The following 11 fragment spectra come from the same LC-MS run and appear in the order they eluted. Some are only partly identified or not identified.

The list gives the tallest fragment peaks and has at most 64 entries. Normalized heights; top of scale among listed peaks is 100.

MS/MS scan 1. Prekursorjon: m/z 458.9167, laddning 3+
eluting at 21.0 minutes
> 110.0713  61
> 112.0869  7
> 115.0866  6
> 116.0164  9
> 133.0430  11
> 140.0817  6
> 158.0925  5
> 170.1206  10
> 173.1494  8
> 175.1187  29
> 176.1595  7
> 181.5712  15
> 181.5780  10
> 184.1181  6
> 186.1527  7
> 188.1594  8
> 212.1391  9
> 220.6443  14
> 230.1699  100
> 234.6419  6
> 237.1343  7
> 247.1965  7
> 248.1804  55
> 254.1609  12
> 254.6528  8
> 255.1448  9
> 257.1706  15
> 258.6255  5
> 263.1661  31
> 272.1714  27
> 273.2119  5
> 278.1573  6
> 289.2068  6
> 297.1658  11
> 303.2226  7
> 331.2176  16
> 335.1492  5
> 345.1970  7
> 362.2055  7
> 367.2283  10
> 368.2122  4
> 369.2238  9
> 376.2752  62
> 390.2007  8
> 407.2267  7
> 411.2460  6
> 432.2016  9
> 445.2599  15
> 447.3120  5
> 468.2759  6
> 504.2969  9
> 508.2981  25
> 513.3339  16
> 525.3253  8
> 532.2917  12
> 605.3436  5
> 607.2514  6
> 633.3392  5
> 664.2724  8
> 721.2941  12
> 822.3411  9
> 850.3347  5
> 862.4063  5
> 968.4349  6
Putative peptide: [TMT6plex]-TNSTNN[Deamidated]HK[TMT6plex], probability 50%; alternatively [TMT6plex]-TNSTN[Deamidated]NHK[TMT6plex], probability 45%
Positional isomers that this scan does not fully resolve.
Fragment matches under the best match: {"110.0713": "imm(H)", "230.1699": "tag ion", "257.1706": "y2^2", "303.2226": "a1", "331.2176": "b1", "376.2752": "y1", "445.2599": "b2", "504.2969": "a3", "513.3339": "y2", "532.2917": "b3", "605.3436": "a4", "633.3392": "b4", "862.4063": "b6"}

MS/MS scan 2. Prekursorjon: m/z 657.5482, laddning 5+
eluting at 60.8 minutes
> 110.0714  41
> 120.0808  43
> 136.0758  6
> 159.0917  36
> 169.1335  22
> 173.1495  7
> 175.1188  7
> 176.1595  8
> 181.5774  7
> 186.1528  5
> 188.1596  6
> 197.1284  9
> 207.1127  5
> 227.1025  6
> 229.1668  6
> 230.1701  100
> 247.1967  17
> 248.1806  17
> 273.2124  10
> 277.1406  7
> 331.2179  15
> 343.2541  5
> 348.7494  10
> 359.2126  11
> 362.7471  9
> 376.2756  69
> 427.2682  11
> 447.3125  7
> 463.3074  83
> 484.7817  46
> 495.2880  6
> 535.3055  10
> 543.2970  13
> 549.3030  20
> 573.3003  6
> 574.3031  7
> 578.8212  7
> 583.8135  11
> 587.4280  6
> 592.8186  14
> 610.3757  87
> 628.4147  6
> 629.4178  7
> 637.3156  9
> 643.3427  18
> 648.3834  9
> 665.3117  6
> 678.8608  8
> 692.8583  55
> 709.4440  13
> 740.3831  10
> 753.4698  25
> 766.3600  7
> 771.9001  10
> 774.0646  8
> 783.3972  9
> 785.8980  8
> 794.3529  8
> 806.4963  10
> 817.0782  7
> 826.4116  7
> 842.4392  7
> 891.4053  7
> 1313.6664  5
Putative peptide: [TMT6plex]-K[TMT6plex]HEDESEAWLHRQNEEPVFSK[TMT6plex] picked at isotope +1, probability 99%
Fragment matches: {"110.0714": "imm(H)", "120.0808": "imm(F)", "159.0917": "imm(W)", "169.1335": "int PV-CO", "197.1284": "int PV", "227.1025": "int EP", "230.1701": "tag ion", "362.7471": "b2^2", "376.2756": "y1", "427.2682": "b3^2", "463.3074": "y2", "484.7817": "b4^2", "535.3055": "int LHRQ", "549.3030": "b5^2", "583.8135": "b6-H2O^2", "587.4280": "b1", "592.8186": "b6^2", "610.3757": "y3", "692.8583": "b8^2", "709.4440": "y4", "740.3831": "b14^3", "783.3972": "b15^3", "785.8980": "b9^2", "806.4963": "y5", "826.4116": "b16^3", "842.4392": "b10^2", "1313.6664": "b7"}

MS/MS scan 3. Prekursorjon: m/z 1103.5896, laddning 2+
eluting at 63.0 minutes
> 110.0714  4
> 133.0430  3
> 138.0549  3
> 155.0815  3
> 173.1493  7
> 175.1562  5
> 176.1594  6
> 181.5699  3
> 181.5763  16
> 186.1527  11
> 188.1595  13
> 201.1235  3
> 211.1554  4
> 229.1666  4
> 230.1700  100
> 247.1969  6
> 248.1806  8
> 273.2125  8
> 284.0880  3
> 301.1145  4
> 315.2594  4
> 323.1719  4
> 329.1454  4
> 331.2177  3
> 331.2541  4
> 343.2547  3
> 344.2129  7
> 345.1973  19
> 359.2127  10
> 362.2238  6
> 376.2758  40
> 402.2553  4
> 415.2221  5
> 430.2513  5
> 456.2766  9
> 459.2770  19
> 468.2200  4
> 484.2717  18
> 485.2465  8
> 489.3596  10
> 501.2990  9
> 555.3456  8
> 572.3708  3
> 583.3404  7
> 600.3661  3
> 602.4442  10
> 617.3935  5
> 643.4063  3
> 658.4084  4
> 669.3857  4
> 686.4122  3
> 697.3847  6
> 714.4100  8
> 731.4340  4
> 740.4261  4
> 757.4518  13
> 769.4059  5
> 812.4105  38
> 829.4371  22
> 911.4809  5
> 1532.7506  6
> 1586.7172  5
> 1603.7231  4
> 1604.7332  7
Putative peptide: [TMT6plex]-DRVNDVC[Carbamidomethyl]TNGQDLIK[TMT6plex] picked at isotope +1, probability 99%
Fragment matches: {"133.0430": "imm(C(cam))", "230.1700": "tag ion", "301.1145": "int GQD", "329.1454": "int VND", "345.1973": "b1", "376.2758": "y1", "484.2717": "b2-NH3", "485.2465": "int RVND", "489.3596": "y2", "501.2990": "b2", "572.3708": "a3", "583.3404": "b3-NH3", "600.3661": "b3", "602.4442": "y3", "686.4122": "a4", "697.3847": "b4-NH3", "714.4100": "b4", "812.4105": "b5-NH3", "829.4371": "b5", "911.4809": "b6-NH3", "1586.7172": "b12-NH3", "1603.7231": "b12", "1604.7332": "b12+i"}

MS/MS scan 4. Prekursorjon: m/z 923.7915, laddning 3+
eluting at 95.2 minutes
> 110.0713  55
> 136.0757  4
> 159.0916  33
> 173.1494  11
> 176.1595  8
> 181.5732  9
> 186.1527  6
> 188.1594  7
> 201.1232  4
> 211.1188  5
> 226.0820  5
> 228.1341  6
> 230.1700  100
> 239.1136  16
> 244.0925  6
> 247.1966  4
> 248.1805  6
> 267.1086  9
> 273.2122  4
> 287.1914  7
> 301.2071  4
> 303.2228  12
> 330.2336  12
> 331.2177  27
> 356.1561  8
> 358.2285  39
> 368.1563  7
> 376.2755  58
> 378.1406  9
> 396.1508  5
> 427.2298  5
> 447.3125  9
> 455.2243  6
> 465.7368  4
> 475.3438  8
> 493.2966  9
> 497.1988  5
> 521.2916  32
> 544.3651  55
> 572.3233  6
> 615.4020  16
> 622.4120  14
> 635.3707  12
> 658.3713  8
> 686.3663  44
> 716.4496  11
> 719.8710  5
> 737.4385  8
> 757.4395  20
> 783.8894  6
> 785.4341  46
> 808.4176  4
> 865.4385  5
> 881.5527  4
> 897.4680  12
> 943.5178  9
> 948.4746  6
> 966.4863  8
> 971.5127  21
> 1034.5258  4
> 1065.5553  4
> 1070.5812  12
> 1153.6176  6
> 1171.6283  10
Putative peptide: [TMT6plex]-QYPW[Trp->Kynurenin]GTVQVENEAHC[Carbamidomethyl]DFVK[TMT6plex], probability 90%
Fragment matches: {"110.0713": "imm(H)", "136.0757": "imm(Y)", "159.0916": "imm(W)", "230.1700": "tag ion", "330.2336": "a1", "358.2285": "b1", "376.2755": "y1", "475.3438": "y2", "493.2966": "a2", "521.2916": "b2", "622.4120": "y3", "737.4385": "y4", "808.4176": "b4", "865.4385": "b5", "897.4680": "y5", "948.4746": "b6-H2O", "966.4863": "b6", "1034.5258": "y6", "1065.5553": "b7"}

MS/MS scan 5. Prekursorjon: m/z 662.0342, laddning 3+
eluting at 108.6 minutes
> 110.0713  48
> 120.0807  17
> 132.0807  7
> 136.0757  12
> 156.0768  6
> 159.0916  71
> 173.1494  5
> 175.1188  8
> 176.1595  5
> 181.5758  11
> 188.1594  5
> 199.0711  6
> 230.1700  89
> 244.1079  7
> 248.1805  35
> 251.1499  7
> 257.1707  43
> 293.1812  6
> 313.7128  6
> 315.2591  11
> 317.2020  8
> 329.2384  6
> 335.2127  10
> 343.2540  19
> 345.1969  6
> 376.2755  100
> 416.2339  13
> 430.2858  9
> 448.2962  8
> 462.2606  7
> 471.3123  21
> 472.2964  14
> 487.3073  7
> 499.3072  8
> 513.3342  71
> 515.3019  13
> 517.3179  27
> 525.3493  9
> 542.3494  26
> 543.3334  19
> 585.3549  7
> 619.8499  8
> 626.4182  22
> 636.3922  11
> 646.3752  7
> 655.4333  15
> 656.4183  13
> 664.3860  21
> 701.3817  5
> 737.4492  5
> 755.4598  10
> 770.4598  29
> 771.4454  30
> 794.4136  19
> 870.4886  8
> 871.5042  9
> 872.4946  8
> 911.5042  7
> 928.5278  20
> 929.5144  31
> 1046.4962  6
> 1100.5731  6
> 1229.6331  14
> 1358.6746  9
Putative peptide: [TMT6plex]-LQALDTGWN[Deamidated]ELHK[TMT6plex], probability 95%
Fragment matches: {"110.0713": "imm(H)", "159.0916": "imm(W)", "230.1700": "tag ion", "244.1079": "int GW", "251.1499": "int LH", "257.1707": "y2^2", "313.7128": "y3^2", "315.2591": "a1", "343.2540": "b1", "376.2755": "y1", "471.3123": "b2", "513.3342": "y2", "542.3494": "b3", "626.4182": "y3", "655.4333": "b4", "737.4492": "y4-H2O", "755.4598": "y4", "770.4598": "b5", "870.4886": "y5", "871.5042": "b6", "911.5042": "b7-NH3", "928.5278": "b7", "1229.6331": "b9", "1358.6746": "b10"}

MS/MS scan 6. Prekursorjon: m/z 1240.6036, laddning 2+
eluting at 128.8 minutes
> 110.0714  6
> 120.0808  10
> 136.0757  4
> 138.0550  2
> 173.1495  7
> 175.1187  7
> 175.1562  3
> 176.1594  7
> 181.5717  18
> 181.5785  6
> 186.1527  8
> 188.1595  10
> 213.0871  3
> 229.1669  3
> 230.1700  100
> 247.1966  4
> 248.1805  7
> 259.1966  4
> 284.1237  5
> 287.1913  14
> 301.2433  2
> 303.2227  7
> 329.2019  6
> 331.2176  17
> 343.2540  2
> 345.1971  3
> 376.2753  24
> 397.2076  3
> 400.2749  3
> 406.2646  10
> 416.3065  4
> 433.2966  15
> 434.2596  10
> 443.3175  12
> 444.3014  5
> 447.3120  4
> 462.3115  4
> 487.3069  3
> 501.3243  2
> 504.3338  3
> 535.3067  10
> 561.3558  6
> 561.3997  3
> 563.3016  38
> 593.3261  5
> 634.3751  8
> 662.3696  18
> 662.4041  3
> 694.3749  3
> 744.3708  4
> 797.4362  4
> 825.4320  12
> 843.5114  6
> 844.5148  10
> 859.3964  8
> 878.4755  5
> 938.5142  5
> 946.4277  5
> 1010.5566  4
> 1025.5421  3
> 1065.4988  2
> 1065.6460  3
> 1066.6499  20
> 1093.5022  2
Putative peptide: [TMT6plex]-GFEVYLAEMSADNQTC[Carbamidomethyl]GK[TMT6plex] picked at isotope +2, probability 85%; alternatively [TMT6plex]-GFEVYLAEMSADN[Deamidated]QTC[Carbamidomethyl]GK[TMT6plex] picked at isotope +1, probability 10%
The 1 Da shift has two readings: isotope or deamidation.
Fragment matches under the best match: {"120.0808": "imm(F)", "136.0757": "imm(Y)", "230.1700": "tag ion", "259.1966": "a1", "287.1913": "b1", "376.2753": "y1", "406.2646": "a2", "433.2966": "y2", "434.2596": "b2", "535.3067": "a3", "563.3016": "b3", "593.3261": "y3", "634.3751": "a4", "662.3696": "b4", "694.3749": "y4", "797.4362": "a5", "825.4320": "b5", "938.5142": "b6"}

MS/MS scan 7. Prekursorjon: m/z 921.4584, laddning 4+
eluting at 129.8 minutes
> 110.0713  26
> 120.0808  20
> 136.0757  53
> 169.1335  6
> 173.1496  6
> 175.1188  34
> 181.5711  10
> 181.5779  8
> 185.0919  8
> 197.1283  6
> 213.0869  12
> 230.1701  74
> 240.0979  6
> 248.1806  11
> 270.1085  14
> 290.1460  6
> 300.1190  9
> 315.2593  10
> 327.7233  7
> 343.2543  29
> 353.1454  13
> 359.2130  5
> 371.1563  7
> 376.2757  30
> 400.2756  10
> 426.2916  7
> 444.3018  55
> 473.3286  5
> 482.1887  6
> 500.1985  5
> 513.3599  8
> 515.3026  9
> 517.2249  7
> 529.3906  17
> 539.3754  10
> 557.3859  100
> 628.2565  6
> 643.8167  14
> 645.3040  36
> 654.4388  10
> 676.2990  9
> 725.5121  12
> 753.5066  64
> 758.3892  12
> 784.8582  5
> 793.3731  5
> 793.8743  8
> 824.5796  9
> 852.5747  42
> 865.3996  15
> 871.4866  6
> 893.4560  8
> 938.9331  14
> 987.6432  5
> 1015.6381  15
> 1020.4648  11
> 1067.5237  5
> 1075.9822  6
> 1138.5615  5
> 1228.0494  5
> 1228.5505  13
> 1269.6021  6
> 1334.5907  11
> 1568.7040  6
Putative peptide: [TMT6plex]-LTIPVVYPDGTEQYFGSPSDMASTAEHIRDR picked at isotope +1, probability 99%
Fragment matches: {"110.0713": "imm(H)", "120.0808": "imm(F)", "136.0757": "imm(Y)", "169.1335": "int PV-CO", "175.1188": "y1", "185.0919": "int SP", "197.1283": "int PV", "213.0869": "int PD", "230.1701": "tag ion", "270.1085": "int PDG", "290.1460": "y2", "300.1190": "int PSD", "315.2593": "a1", "343.2543": "b1", "371.1563": "int PDGT", "426.2916": "b2-H2O", "444.3018": "b2", "500.1985": "int PDGTE", "529.3906": "a3", "539.3754": "b3-H2O", "557.3859": "b3", "628.2565": "int PDGTEQ", "643.8167": "y11^2", "654.4388": "b4", "725.5121": "a5", "753.5066": "b5", "784.8582": "y14-NH3^2", "793.3731": "y14^2", "793.8743": "y14^2+i", "824.5796": "a6", "852.5747": "b6", "865.3996": "y16^2", "938.9331": "y17^2", "987.6432": "a7", "1015.6381": "b7", "1020.4648": "y18^2", "1067.5237": "y9-NH3", "1075.9822": "y19-NH3^2", "1138.5615": "y10-NH3", "1228.0494": "y22^2", "1228.5505": "y22^2+i", "1269.6021": "y11-NH3", "1568.7040": "y14-NH3"}

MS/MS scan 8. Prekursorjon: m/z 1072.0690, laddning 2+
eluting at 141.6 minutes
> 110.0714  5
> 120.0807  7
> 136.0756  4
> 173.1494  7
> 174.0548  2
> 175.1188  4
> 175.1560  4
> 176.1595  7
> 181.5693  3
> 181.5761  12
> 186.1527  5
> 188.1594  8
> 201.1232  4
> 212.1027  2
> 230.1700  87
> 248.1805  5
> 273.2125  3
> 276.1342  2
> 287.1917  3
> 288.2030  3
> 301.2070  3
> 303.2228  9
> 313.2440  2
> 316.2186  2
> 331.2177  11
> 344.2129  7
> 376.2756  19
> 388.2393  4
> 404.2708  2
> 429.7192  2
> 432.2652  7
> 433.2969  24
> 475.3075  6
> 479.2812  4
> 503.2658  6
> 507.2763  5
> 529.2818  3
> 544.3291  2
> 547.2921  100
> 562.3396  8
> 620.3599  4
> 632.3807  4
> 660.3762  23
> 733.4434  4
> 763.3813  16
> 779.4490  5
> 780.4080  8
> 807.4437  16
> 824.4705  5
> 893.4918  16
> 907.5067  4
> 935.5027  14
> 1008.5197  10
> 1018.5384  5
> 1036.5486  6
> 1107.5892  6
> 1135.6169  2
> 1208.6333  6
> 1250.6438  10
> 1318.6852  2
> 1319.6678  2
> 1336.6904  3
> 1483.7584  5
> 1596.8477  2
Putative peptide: [TMT6plex]-TTDIFQTVDLW[Dioxidation]EGK[TMT6plex], probability 90%
Fragment matches: {"120.0807": "imm(F)", "201.1232": "int TV", "230.1700": "tag ion", "276.1342": "int FQ", "303.2228": "a1", "331.2177": "b1", "376.2756": "y1", "404.2708": "a2", "432.2652": "b2", "433.2969": "y2", "529.2818": "b3-H2O", "544.3291": "y3-H2O", "547.2921": "b3", "562.3396": "y3", "632.3807": "a4", "660.3762": "b4", "763.3813": "y4-NH3", "779.4490": "a5", "780.4080": "y4", "807.4437": "b5", "893.4918": "y5", "907.5067": "a6", "935.5027": "b6", "1008.5197": "y6", "1018.5384": "b7-H2O", "1036.5486": "b7", "1107.5892": "y7", "1135.6169": "b8", "1208.6333": "y8", "1250.6438": "b9", "1318.6852": "y9-H2O", "1319.6678": "y9-NH3", "1336.6904": "y9", "1483.7584": "y10", "1596.8477": "y11"}

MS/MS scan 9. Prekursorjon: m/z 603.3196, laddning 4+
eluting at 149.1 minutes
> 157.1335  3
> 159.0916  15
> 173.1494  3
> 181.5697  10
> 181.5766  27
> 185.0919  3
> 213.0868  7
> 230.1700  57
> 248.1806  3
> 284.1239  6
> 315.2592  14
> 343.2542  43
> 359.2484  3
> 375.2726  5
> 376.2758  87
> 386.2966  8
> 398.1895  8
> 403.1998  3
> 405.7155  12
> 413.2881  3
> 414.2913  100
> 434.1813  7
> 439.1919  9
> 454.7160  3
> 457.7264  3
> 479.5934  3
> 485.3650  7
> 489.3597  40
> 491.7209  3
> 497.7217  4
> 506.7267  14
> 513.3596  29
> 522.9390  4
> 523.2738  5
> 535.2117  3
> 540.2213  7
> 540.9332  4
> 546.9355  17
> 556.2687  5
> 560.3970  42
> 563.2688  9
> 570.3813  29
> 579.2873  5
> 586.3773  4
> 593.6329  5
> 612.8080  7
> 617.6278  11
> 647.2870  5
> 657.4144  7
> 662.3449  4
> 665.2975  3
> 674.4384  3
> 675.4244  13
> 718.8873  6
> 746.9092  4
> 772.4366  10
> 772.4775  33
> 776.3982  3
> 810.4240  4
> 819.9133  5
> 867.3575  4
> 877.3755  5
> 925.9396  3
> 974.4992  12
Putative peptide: no reliable match

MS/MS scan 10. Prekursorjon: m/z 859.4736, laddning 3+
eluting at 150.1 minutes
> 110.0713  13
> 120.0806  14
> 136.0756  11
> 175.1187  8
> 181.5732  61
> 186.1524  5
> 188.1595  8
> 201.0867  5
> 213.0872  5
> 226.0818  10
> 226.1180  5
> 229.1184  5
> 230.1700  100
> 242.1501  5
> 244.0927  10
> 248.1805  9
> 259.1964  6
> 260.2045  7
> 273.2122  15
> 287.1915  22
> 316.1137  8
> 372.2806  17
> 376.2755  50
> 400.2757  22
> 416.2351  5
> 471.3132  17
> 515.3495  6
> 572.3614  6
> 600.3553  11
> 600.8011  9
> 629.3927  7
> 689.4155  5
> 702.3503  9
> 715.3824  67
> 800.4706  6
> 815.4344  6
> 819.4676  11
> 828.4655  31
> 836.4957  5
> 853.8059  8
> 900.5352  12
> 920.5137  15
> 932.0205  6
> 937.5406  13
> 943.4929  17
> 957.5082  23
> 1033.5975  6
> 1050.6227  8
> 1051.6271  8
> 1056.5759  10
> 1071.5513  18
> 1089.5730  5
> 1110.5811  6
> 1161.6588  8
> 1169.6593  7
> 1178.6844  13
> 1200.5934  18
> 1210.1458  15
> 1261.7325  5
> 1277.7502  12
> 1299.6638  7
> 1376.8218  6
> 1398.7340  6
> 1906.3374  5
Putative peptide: [TMT6plex]-GLAEDIENEVVQITW[Trp->Kynurenin]NRK[TMT6plex], probability 90%
Fragment matches: {"201.0867": "int AE", "226.0818": "int EN-H2O", "229.1184": "int DI", "230.1700": "tag ion", "242.1501": "int QI", "244.0927": "int EN", "259.1964": "a1", "287.1915": "b1", "316.1137": "int AED", "372.2806": "a2", "376.2755": "y1", "400.2757": "b2", "471.3132": "b3", "515.3495": "y2-NH3", "572.3614": "a4", "600.3553": "b4", "629.3927": "y3-NH3", "715.3824": "b5", "800.4706": "a6", "819.4676": "y4-NH3", "828.4655": "b6", "836.4957": "y4", "853.8059": "prec-NH3^3", "920.5137": "y5-NH3", "937.5406": "y5", "957.5082": "b7", "1033.5975": "y6-NH3", "1050.6227": "y6", "1051.6271": "y6+i", "1071.5513": "b8", "1161.6588": "y7-NH3", "1178.6844": "y7", "1200.5934": "b9", "1277.7502": "y8", "1299.6638": "b10", "1376.8218": "y9", "1398.7340": "b11"}

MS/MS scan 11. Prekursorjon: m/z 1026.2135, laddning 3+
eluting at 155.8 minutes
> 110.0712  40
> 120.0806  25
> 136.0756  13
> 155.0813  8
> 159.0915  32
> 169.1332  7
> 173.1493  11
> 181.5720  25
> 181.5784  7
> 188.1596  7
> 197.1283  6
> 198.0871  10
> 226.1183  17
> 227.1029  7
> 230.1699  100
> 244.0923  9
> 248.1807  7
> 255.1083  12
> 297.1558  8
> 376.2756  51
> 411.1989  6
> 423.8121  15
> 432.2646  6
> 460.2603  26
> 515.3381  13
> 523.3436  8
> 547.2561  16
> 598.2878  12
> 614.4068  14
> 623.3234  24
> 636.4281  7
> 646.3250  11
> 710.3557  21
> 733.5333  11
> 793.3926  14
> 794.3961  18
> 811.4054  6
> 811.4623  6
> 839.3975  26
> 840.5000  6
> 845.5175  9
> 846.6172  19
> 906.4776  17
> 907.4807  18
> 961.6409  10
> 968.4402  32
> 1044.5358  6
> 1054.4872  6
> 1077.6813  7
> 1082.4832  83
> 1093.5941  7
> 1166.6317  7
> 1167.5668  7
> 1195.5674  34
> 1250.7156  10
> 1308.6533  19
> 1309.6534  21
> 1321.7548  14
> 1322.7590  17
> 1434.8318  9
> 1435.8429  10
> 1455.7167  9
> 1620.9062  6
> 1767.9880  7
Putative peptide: [TMT6plex]-TEYSEENLLFWLAC[Carbamidomethyl]EDLK[TMT6plex]K[TMT6plex] picked at isotope +1, probability 99%
Fragment matches: {"120.0806": "imm(F)", "136.0756": "imm(Y)", "159.0915": "imm(W)", "230.1699": "tag ion", "244.0923": "int EN", "376.2756": "y1", "423.8121": "y3^2", "432.2646": "a2", "460.2603": "b2", "623.3234": "b3", "710.3557": "b4", "733.5333": "y2", "811.4054": "a5", "839.3975": "b5", "846.6172": "y3", "961.6409": "y4", "968.4402": "b6", "1054.4872": "a7", "1082.4832": "b7", "1167.5668": "a8", "1195.5674": "b8", "1250.7156": "y6", "1308.6533": "b9", "1309.6534": "b9+i", "1321.7548": "y7", "1322.7590": "y7+i", "1434.8318": "y8", "1435.8429": "y8+i", "1455.7167": "b10", "1620.9062": "y9", "1767.9880": "y10"}

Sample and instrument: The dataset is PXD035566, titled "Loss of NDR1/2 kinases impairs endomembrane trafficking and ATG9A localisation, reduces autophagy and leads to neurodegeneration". Sample from Mus musculus. The study asks how loss of the kinases NDR1 and NDR2 in neurons affects brain proteostasis, endocytosis and autophagy. Hippocampi from five neuron-specific Ndr1/2 double knockout mice and five control littermates at postnatal day 20 were TMT 10-plex labelled and analysed for total proteome and phosphoproteome. Only two runs are deposited: one high-pH fraction of the total proteome acquired with two fragmentation methods. Sample conditions: strain: C57BL/6J background; material: hippocampus; time: postnatal day 20; extract: total proteome (phospho-enrichment flow-through), high-pH reversed-phase fraction; tmt mix: 5 control and 5 Ndr1/2 double knockout hippocampi; fraction: high-pH fraction 4. Digestion protease: trypsin. Spectra were acquired by HCD fragmentation; the instrument was Orbitrap Eclipse.